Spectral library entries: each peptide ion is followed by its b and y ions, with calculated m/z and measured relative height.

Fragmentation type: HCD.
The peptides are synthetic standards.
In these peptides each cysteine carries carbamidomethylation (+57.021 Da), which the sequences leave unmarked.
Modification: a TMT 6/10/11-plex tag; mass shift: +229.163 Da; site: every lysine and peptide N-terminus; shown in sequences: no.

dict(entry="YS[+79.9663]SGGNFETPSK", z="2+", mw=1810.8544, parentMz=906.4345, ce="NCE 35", peaks=[(376.276, 0.32, "y1"), (393.234, 0.34, "b1"), (560.361, 1.00, "y3"), (661.408, 0.35, "y4"), (704.285, 0.02, "b4"), (761.307, 0.01, "b5"), (790.451, 0.10, "y5"), (875.350, 0.03, "b6"), (937.519, 0.07, "y6"), (1022.418, 0.01, "b7"), (1051.562, 0.03, "y7"), (1108.584, 0.03, "y8"), (1151.461, 0.02, "b8"), (1165.605, 0.06, "y9"), (1252.637, 0.07, "y10")])

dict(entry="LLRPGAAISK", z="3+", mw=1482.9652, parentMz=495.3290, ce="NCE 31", peaks=[(288.700, 0.04, "y3++"), (306.723, 0.44, "b3++"), (343.254, 0.13, "b1"), (376.276, 0.24, "y1"), (383.760, 0.04, "b5++"), (419.279, 0.08, "b6++"), (436.774, 0.07, "y7++"), (454.798, 0.11, "b7++"), (456.338, 0.09, "b2"), (463.308, 1.00, "y2"), (511.340, 0.11, "b8++"), (554.856, 0.07, "b9++"), (571.366, 0.15, "y9++"), (576.392, 0.39, "y3"), (612.439, 0.08, "b3"), (647.429, 0.27, "y4"), (718.466, 0.08, "y5"), (775.488, 0.05, "y6"), (872.540, 0.28, "y7"), (908.588, 0.03, "b7"), (1021.672, 0.05, "b8")])

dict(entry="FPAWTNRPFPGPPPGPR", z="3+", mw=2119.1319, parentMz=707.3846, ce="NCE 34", peaks=[(175.119, 0.10, "y1"), (262.153, 0.01, "y5++"), (272.172, 0.04, "y2"), (310.679, 0.08, "y6++"), (377.239, 0.95, "b1"), (387.716, 0.14, "y8++"), (426.246, 0.04, "y4"), (461.251, 0.01, "y9++"), (474.291, 0.02, "b2"), (509.777, 0.03, "y10++"), (523.299, 0.04, "y5"), (545.328, 0.19, "b3"), (551.803, 0.49, "b7++"), (587.828, 0.03, "y11++"), (600.330, 0.02, "b8++"), (620.352, 0.12, "y6"), (644.849, 0.03, "y12++"), (673.864, 0.15, "b9++"), (677.373, 0.10, "y7"), (695.373, 0.09, "y13++"), (722.390, 0.01, "b10++"), (731.408, 0.18, "b4"), (750.901, 0.61, "b11++"), (774.426, 0.36, "y8"), (788.413, 0.07, "y14++"), (799.427, 0.09, "b12++"), (823.931, 0.06, "y15++"), (832.456, 0.07, "b5"), (847.954, 0.03, "b13++"), (872.458, 1.00, "y16++"), (921.494, 0.05, "y9"), (924.991, 0.10, "b15++"), (946.498, 0.18, "b6"), (973.517, 0.05, "b16++"), (1018.547, 0.36, "y10")])

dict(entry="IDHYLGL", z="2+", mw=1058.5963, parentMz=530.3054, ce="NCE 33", peaks=[(132.102, 0.03, "y1"), (189.123, 0.08, "y2"), (302.207, 0.07, "y3"), (343.254, 0.02, "b1"), (379.705, 0.87, "b4++"), (436.247, 0.18, "b5++"), (458.281, 0.24, "b2"), (464.758, 0.18, "b6++"), (595.340, 1.00, "b3"), (758.403, 0.16, "b4"), (871.488, 0.01, "b5")])

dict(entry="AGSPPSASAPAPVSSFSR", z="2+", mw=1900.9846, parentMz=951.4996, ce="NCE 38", peaks=[(175.119, 0.15, "y1"), (262.151, 0.04, "y2"), (301.207, 0.32, "b1"), (358.229, 0.41, "b2"), (409.219, 0.03, "y3"), (445.261, 1.00, "b3"), (474.251, 0.01, "y9++"), (496.251, 0.05, "y4"), (542.314, 0.02, "b4"), (553.285, 0.01, "y11++"), (583.283, 0.08, "y5"), (680.846, 0.02, "y14++"), (682.352, 0.02, "y6"), (726.398, 0.09, "b6"), (729.373, 0.31, "y15++"), (779.405, 0.18, "y7"), (797.435, 0.09, "b7"), (850.442, 0.04, "y8"), (884.468, 0.14, "b8"), (947.495, 0.37, "y9"), (955.505, 0.19, "b9"), (1018.532, 0.11, "y10"), (1052.557, 0.02, "b10"), (1105.564, 0.12, "y11"), (1123.594, 0.08, "b11"), (1176.601, 0.06, "y12"), (1263.633, 0.08, "y13"), (1360.686, 0.19, "y14"), (1457.738, 0.29, "y15"), (1544.770, 0.03, "y16"), (1601.792, 0.06, "y17"), (1727.880, 0.02, "b17")])

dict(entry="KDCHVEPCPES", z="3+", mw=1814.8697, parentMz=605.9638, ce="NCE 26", peaks=[(106.050, 0.01, "y1"), (235.092, 0.01, "y2"), (332.145, 0.51, "y3"), (351.731, 0.03, "b2++"), (492.176, 0.02, "y4"), (500.276, 0.06, "b4++"), (549.810, 0.12, "b5++"), (589.229, 0.13, "y5"), (614.331, 0.89, "b6++"), (662.858, 0.06, "b7++"), (702.455, 0.01, "b2"), (742.873, 1.00, "b8++"), (855.921, 0.02, "b10++")])

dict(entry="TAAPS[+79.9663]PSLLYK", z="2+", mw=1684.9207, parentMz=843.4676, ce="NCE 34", peaks=[(331.218, 0.25, "b1"), (376.276, 0.63, "y1"), (402.255, 0.64, "b2"), (473.292, 1.00, "b3"), (475.300, 0.12, "y6++"), (539.339, 0.35, "y2"), (570.345, 0.03, "b4"), (652.423, 0.22, "y3"), (765.507, 0.07, "y4"), (852.539, 0.04, "y5"), (949.592, 0.42, "y6"), (1213.643, 0.02, "y8")])

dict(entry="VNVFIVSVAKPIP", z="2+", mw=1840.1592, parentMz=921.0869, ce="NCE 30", peaks=[(116.071, 0.02, "y1"), (329.239, 0.14, "b1"), (443.282, 0.11, "b2"), (542.350, 0.10, "b3"), (683.465, 0.08, "y4"), (689.418, 0.13, "b4"), (754.502, 0.08, "y5"), (758.487, 1.00, "b10++"), (802.502, 0.14, "b5"), (807.013, 0.11, "b11++"), (863.555, 0.89, "b12++"), (901.571, 0.11, "b6"), (940.603, 0.11, "y7"), (1039.671, 0.05, "y8"), (1152.755, 0.05, "y9"), (1158.708, 0.05, "b9"), (1299.824, 0.05, "y10"), (1512.935, 0.04, "y12")])

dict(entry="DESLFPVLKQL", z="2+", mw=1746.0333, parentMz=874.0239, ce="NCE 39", peaks=[(260.160, 0.02, "y2"), (345.197, 0.71, "b1"), (474.240, 0.56, "b2"), (561.272, 1.00, "b3"), (617.418, 0.35, "y3"), (674.356, 0.80, "b4"), (730.502, 0.24, "y4"), (744.447, 0.11, "b9++"), (808.477, 0.06, "b10++"), (821.424, 0.65, "b5"), (829.571, 0.04, "y5"), (918.477, 0.08, "b6"), (926.624, 0.35, "y6"), (1017.545, 0.12, "b7"), (1073.692, 0.09, "y7"), (1130.630, 0.06, "b8"), (1186.776, 0.02, "y8"), (1273.808, 0.02, "y9"), (1402.851, 0.01, "y10")])

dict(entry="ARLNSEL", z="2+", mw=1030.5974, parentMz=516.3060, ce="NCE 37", peaks=[(132.102, 0.22, "y1"), (261.145, 0.02, "y2"), (342.721, 0.24, "b4++"), (348.177, 0.03, "y3"), (386.237, 0.24, "b5++"), (450.759, 1.00, "b6++"), (457.308, 0.05, "b2"), (570.393, 0.06, "b3"), (684.435, 0.12, "b4"), (771.467, 0.06, "b5"), (900.510, 0.10, "b6")])

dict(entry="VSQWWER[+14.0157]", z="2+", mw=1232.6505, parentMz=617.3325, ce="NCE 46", peaks=[(189.135, 1.00, "y1"), (318.177, 0.07, "y2"), (329.239, 0.37, "b1"), (416.271, 0.36, "b2"), (504.257, 0.04, "y3"), (544.329, 0.77, "b3"), (690.336, 0.05, "y4"), (730.409, 0.15, "b4"), (818.394, 0.03, "y5"), (905.426, 0.07, "y6"), (916.488, 0.04, "b5")])

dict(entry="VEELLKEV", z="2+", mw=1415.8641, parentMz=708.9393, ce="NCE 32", peaks=[(329.239, 0.57, "b1"), (458.281, 0.32, "b2"), (585.879, 0.66, "b6++"), (587.324, 0.36, "b3"), (604.387, 0.33, "y3"), (650.400, 1.00, "b7++"), (717.471, 0.23, "y4"), (813.492, 0.27, "b5"), (830.555, 0.26, "y5"), (959.597, 0.21, "y6"), (1088.640, 0.33, "y7")])

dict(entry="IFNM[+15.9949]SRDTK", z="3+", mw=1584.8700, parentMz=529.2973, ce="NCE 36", peaks=[(239.165, 0.04, "y2++"), (343.254, 0.63, "b1"), (374.729, 0.51, "y4++"), (376.276, 0.87, "y1"), (418.245, 0.57, "y5++"), (477.323, 0.94, "y2"), (490.323, 0.39, "b2"), (491.763, 0.04, "y6++"), (497.771, 0.10, "b6++"), (548.785, 0.04, "y7++"), (555.284, 0.11, "b7++"), (592.350, 1.00, "y3"), (604.366, 0.82, "b3"), (605.808, 0.02, "b8++"), (622.319, 0.19, "y8++"), (748.451, 0.02, "y4"), (751.401, 0.11, "b4"), (838.433, 0.05, "b5")])